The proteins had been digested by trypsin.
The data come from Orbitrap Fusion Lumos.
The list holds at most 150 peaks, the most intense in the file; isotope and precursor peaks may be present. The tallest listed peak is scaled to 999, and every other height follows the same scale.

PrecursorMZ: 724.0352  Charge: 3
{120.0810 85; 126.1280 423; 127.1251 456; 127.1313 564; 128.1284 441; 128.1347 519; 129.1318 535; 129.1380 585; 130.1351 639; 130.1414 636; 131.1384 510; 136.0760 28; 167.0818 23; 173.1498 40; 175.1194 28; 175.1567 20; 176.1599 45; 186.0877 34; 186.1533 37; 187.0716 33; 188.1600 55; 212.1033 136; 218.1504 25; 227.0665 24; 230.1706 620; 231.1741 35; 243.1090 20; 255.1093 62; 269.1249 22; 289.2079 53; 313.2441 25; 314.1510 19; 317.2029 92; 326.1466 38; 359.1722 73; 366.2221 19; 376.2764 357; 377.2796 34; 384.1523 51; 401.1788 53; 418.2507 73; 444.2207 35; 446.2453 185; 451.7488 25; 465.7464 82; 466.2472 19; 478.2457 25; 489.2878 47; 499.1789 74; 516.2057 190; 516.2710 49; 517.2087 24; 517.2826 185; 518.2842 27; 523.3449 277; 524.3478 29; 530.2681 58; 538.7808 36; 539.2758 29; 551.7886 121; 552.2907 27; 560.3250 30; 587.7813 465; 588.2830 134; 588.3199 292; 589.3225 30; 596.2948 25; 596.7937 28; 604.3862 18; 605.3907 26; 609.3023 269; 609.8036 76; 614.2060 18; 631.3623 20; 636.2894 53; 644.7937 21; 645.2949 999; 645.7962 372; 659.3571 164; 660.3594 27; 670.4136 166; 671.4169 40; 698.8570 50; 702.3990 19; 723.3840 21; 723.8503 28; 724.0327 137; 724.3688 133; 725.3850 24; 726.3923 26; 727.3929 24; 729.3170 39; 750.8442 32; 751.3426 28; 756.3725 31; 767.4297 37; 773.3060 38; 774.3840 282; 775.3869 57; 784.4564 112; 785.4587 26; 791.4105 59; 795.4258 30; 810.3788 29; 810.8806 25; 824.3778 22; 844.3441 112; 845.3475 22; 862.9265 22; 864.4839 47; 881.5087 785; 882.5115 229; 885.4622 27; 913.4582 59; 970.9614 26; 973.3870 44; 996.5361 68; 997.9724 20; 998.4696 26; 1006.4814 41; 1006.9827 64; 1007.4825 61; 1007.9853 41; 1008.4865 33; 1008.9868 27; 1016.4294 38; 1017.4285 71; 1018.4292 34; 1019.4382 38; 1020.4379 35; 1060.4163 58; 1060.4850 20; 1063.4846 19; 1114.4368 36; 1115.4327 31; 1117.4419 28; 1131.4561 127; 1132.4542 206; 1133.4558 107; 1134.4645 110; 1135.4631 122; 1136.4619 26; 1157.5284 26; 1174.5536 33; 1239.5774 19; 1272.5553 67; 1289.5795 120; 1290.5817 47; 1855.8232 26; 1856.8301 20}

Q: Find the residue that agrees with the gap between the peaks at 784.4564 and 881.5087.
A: It works out to 97.0523, which fits proline (P) (residue mass 97.0528).

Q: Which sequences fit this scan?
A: (tmt)-SEAAADREDDPNFFK(tmt) 99%

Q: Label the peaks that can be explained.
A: 645.2949 [b(10)(2+)]; 881.5087 [y(5)]; 130.1351 [reporter ion]; 130.1414 [reporter ion]; 230.1706 [tag ion]; 129.1380 [reporter ion]; 127.1313 [reporter ion]; 129.1318 [reporter ion]; 128.1347 [reporter ion]; 131.1384 [reporter ion]; 587.7813 [b(9)(2+)]; 127.1251 [reporter ion]; 128.1284 [reporter ion]; 126.1280 [reporter ion]; 645.7962 [b(10)(2+)+i]; 376.2764 [y(1)]; 588.3199 [b(4)]; 774.3840 [b(6)]; 523.3449 [y(2)]; 882.5115 [y(5)+i]; 516.2057 [internal DRED]; 446.2453 [b(2)]; 517.2826 [b(3)]; 670.4136 [y(3)]; 659.3571 [b(5)]; 724.0327 [prec(3+)]; 212.1033 [internal PN]; 588.2830 [b(9)(2+)+i]; 724.3688 [prec(3+)+i]; 1289.5795 [b(10)]; 784.4564 [y(4)]; 317.2029 [b(1)]; 120.0810 [immonium F]; 465.7464 [b(7)(2+)]; 418.2507 [a(2)]; 359.1722 [internal PNF]; 996.5361 [y(6)]; 1272.5553 [b(10)-NH3]; 913.4582 [b(7)-NH3]; 530.2681 [b(8)(2+)]; 775.3869 [b(6)+i]; 289.2079 [a(1)]; 401.1788 [internal DRE]; 636.2894 [b(10)-H2O(2+)]; 698.8570 [y(9)(2+)]; 1290.5817 [b(10)+i]; 489.2878 [a(3)]; 864.4839 [y(5)-NH3]; 671.4169 [y(3)+i]; 767.4297 [y(4)-NH3]; 231.1741 [tag ion+i]; 377.2796 [y(1)+i]; 1174.5536 [b(9)]; 187.0716 [internal AD]; 750.8442 [b(12)(2+)]; 756.3725 [y(10)(2+)]; 589.3225 [b(4)+i]; 560.3250 [a(4)]; 524.3478 [y(2)+i]; 751.3426 [b(12)(2+)+i]; 518.2842 [b(3)+i]; 660.3594 [b(5)+i]; 785.4587 [y(4)+i]; 1157.5284 [b(9)-NH3]; 517.2087 [internal DRED+i]; 862.9265 [y(13)(2+)]; 824.3778 [b(13)(2+)]; 631.3623 [a(5)]; 466.2472 [b(7)(2+)+i]

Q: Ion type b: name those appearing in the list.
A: b1, b2, b3, b4, b5, b6, b7, b8, b9, b10, b12 and b13.